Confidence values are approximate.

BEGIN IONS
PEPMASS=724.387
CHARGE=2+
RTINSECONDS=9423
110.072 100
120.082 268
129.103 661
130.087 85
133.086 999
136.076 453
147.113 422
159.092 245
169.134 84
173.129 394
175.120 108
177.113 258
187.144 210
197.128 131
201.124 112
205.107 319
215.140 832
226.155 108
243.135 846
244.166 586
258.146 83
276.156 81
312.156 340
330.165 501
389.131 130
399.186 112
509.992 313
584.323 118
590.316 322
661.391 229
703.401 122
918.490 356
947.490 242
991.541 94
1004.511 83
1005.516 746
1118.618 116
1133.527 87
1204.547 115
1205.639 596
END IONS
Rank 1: IESLSSQLSNLQ[+0.9840]K (95%)
Elemental formula: C61H106N16O24; Protein's organism: Homo sapiens; Neutral mass: 1446.759 Da; Residues the ladder does not order: I1-E2, S6-Q7, S9-L11
Interpreted peaks: y1 147.113, y2 276.156, y5 590.316, y6 703.401, y8 918.490, y9 1005.516, y10 1118.618, y11 1205.639, b2 243.135, b3 330.165, y1-H2O 129.103, y1-NH3 130.087, y2-H2O 258.146, b3-H2O 312.156, a2 215.140, internal-SL-CO 173.129, internal-SL 201.124

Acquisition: This one is from Homo sapiens. The proteins were cleaved with trypsin. Fragmented by HCD.